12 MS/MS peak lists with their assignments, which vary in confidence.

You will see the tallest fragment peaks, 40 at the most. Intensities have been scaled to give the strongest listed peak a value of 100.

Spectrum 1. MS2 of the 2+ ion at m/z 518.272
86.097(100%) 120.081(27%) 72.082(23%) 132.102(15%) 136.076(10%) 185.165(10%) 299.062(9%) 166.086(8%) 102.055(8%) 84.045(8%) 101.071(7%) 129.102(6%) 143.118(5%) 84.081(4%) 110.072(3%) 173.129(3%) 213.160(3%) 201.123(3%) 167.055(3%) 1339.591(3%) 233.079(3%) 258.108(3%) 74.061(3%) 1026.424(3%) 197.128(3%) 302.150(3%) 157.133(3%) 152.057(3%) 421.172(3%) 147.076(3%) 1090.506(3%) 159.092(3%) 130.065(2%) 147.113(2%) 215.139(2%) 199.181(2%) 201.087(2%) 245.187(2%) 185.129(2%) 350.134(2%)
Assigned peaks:
mz,ion
132.102,y1
245.187,y2
350.134,b3
421.172,b4
157.133,internal AL-28
185.129,internal AL
258.108,internal QE
84.045,E-18 immonium
86.097,L/I immonium
101.071,Q immonium
102.055,E immonium
136.076,Y immonium
Assignment: YADALQEII (low)

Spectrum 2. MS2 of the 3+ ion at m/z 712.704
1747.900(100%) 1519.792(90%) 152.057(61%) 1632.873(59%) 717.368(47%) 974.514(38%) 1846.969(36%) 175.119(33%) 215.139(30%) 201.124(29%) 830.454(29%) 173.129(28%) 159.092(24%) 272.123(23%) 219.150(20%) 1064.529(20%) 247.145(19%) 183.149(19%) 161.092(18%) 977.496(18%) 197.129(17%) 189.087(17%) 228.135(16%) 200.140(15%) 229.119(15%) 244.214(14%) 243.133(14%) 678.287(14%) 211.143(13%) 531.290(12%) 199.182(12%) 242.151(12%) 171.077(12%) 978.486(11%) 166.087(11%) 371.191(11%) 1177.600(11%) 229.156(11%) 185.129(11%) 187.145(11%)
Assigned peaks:
mz,ion
175.119,y1
531.290,y4
717.368,y5
830.454,y6
1519.792,y12
1632.873,y13
1747.900,y14
974.514,y16^2
189.087,b2
978.486,b9
1846.969,b16
171.077,b2-18
272.123,b3-18
371.191,b4-18
161.092,a2
173.129,internal TV-28
183.149,internal LP-28
201.124,internal TV
211.143,internal LP
229.119,internal DL
242.151,internal QL
159.092,W immonium
Assignment: TSTVDLPIESQLLWQLDR and a sodium ion in place of a proton (+21.982 Da), position not fixed by the fragments (high)

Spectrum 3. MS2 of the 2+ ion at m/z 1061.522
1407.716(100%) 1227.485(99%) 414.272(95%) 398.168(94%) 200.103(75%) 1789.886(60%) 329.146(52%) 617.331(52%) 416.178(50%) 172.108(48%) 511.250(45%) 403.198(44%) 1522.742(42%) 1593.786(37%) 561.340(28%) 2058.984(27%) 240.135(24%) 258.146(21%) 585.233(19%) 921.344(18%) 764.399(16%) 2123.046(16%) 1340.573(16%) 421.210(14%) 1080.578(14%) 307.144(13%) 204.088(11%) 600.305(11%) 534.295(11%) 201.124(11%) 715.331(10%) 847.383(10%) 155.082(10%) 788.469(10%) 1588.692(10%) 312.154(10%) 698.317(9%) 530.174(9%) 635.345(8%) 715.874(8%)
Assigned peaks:
mz,ion
414.272,y4
561.340,y5
788.469,y7
1080.578,y9
1407.716,y12
1522.742,y13
1593.786,y14
200.103,b2
329.146,b3
416.178,b4
600.305,b6
715.331,b7
398.168,b4-18
511.250,b5-18
172.108,a2
155.082,internal PG
201.124,internal SL
Assignment: [+57.0215]-AAESLADPTEYENLFPGLK (moderate)

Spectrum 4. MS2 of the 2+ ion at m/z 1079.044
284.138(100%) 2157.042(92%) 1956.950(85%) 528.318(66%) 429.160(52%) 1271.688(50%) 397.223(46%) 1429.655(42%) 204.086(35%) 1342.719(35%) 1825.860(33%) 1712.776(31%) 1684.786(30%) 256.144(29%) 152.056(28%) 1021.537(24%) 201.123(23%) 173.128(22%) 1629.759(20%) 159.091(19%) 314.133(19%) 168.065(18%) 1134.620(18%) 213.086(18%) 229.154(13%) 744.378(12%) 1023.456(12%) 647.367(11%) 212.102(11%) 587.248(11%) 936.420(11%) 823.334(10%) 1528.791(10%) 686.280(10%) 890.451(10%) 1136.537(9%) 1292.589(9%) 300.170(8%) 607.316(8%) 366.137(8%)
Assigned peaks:
mz,ion
528.318,y4
1021.537,y8
1134.620,y9
1271.688,y10
1342.719,y11
1528.791,y12
1956.950,y16
201.123,b2
1023.456,b9
1136.537,b10
1629.759,b14
890.451,y7-18
173.128,a2
314.133,internal TPD
397.223,internal PWL
429.160,internal PDTD
686.280,internal PDTDWA
159.091,W immonium
Assignment: VTPDTDWAHLLQDHPWLL (high)

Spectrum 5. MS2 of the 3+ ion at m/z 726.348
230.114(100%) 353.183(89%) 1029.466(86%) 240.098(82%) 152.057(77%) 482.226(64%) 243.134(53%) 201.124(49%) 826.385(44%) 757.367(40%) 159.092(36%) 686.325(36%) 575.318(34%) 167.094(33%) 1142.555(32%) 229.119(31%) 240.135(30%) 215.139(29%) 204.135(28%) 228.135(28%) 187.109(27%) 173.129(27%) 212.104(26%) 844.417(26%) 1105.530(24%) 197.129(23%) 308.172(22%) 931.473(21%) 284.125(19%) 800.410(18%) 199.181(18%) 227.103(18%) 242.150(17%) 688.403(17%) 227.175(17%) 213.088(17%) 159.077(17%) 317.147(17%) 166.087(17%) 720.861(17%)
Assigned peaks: nothing assigned
Assignment: no confident match

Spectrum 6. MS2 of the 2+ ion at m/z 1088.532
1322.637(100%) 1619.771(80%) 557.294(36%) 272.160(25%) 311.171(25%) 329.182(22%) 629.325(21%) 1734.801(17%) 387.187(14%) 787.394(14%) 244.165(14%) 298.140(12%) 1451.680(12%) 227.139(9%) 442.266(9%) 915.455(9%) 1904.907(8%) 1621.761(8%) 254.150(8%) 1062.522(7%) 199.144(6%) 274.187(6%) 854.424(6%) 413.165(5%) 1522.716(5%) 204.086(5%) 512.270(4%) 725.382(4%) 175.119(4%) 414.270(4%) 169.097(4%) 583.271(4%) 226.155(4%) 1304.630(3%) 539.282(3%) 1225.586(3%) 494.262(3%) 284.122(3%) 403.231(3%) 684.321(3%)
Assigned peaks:
mz,ion
175.119,y1
274.187,y2
403.231,y3
629.325,y5
787.394,y7
915.455,y8
1062.522,y9
1225.586,y10
1322.637,y11
1451.680,y12
1522.716,y13
1619.771,y14
1734.801,y15
1904.907,y17
272.160,b2
329.182,b3
442.266,b4
557.294,b5
725.382,b7
854.424,b8
1304.630,y11-18
254.150,b2-18
311.171,b3-18
539.282,b5-18
244.165,a2
414.270,a4
169.097,internal PA
284.122,internal DPA
298.140,internal PAE
387.187,internal TGLD
413.165,internal DPAE
Assignment: [+57.0215]-ITGLDPAEPYFQGTPEEVR (moderate)

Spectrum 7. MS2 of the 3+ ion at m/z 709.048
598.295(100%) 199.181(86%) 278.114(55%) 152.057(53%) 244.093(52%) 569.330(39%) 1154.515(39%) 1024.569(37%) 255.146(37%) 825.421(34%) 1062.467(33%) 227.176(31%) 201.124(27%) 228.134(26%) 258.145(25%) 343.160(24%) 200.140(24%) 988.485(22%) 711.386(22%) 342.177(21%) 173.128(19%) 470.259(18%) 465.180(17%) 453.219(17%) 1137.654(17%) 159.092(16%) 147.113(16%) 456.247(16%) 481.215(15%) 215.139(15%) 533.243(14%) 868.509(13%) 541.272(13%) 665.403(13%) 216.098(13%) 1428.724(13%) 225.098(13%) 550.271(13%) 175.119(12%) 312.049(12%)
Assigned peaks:
mz,ion
255.146,y2
342.177,y3
541.272,y5
598.295,y6
711.386,y7
825.421,y8
988.485,y9
1428.724,y13
227.176,b2
470.259,b4
569.330,b5
1024.569,b9
1137.654,b10
199.181,a2
200.140,internal IN-28
216.098,internal QS
225.098,internal SH
228.134,internal IN
244.093,internal NE
278.114,internal YN
343.160,internal NEV
456.247,internal INEV
Assignment: IINEVKPTEIYNLGAQSHV (very high)

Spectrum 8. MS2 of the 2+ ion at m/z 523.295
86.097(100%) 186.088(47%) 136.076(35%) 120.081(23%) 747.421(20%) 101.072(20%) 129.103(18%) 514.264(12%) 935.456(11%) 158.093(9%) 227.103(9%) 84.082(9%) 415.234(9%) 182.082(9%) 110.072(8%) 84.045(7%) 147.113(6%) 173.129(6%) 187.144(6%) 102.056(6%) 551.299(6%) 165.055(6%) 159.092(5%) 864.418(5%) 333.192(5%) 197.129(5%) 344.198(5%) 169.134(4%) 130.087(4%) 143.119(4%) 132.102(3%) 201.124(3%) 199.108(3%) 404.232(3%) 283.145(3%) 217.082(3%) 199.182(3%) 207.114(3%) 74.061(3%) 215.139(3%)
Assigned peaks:
mz,ion
147.113,y1
333.192,y2
404.232,y3
551.299,y4
747.421,y6
186.088,b2
129.103,y1-18
130.087,y1-17
101.072,a1
158.093,a2
169.134,internal PV-28
197.129,internal PV
344.198,internal PVF
415.234,internal PVFA
84.082,K-17 immonium
86.097,L/I immonium
120.081,F immonium
159.092,W immonium
Assignment: [+57.0215]-AGIPVFAWK (moderate)

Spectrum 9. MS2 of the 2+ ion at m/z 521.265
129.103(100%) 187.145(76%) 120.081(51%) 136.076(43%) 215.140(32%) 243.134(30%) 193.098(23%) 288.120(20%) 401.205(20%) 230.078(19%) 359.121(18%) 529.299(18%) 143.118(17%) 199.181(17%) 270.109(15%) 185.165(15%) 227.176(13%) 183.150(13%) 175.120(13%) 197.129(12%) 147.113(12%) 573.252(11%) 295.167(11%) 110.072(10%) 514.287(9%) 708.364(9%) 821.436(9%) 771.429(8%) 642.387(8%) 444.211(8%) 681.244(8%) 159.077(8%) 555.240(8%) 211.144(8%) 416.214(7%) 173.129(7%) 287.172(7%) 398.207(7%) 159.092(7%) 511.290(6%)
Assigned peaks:
mz,ion
147.113,y1
708.364,y6
821.436,y7
129.103,y1-18
193.098,a2
120.081,F immonium
136.076,Y immonium
Assignment: GYLEEFGVK (low)

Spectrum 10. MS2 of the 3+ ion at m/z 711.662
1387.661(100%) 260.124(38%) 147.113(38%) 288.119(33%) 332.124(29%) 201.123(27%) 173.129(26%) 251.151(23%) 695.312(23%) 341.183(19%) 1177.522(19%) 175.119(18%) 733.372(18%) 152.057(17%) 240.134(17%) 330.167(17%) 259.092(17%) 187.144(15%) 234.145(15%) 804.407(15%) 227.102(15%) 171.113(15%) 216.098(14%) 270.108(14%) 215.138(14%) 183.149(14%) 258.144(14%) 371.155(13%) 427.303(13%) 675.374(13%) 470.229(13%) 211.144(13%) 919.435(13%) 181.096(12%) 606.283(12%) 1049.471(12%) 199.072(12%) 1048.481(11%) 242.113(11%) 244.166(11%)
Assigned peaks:
mz,ion
147.113,y1
675.374,y6
804.407,y7
919.435,y8
1048.481,y9
1177.522,y10
1387.661,y12
288.119,b2
258.144,y2-18
270.108,b2-18
371.155,b3-18
470.229,b4-18
260.124,a2
173.129,internal TV-28
183.149,internal PL-28
201.123,internal TV
211.144,internal PL
227.102,internal EP
259.092,internal EE
330.167,internal ETV
Assignment: [+57.0215]-TETVEEPLEEDEAAKEEK (low)

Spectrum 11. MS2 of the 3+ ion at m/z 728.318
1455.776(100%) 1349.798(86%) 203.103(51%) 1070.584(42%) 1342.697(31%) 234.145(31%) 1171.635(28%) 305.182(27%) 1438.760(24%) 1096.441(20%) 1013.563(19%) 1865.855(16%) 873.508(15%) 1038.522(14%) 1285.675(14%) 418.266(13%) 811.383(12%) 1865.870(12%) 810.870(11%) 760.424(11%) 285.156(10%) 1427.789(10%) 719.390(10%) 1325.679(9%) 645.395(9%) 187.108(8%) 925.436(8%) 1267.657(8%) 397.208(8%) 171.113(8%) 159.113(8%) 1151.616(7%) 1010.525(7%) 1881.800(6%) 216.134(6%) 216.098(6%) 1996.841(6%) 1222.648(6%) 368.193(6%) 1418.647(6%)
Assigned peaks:
mz,ion
203.103,y2
1096.441,y11
810.870,y16^2
1881.800,y18
1996.841,y19
187.108,b2
159.113,a2
Assignment: VSDC[+57.0215]TPAVEKPVSDADASEPS plus a sodium ion in place of a proton (+21.982 Da), site not determined (low)

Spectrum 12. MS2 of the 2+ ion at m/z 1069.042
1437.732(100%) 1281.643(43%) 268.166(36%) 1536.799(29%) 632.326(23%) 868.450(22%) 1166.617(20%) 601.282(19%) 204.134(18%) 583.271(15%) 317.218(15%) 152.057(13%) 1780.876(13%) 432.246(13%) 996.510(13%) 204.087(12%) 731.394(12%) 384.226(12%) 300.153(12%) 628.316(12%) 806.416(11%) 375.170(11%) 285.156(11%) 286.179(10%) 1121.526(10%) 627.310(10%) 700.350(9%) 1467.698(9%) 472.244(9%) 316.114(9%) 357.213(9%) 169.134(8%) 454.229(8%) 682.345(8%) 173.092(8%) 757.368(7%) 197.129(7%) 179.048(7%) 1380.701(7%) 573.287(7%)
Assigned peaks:
mz,ion
204.134,y2
317.218,y3
432.246,y4
632.326,y6
731.394,y7
868.450,y8
996.510,y9
1166.617,y11
1281.643,y12
1380.701,y13
1437.732,y14
1536.799,y15
1780.876,y17
173.092,b2
286.179,b3
357.213,b4
472.244,b5
601.282,b6
700.350,b7
757.368,b8
268.166,b3-18
454.229,b5-18
583.271,b6-18
682.345,b7-18
573.287,a6
300.153,internal LAD
316.114,internal ADE
Assignment: ATLADEVGVDVAQHVAEDLGK (very high)

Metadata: The biological source of the sample is Mus musculus. Protease for the digest: trypsin. Spectra were acquired on timsTOF. Multiply charged fragments may be listed at their singly charged m/z, since the data were charge-deconvoluted.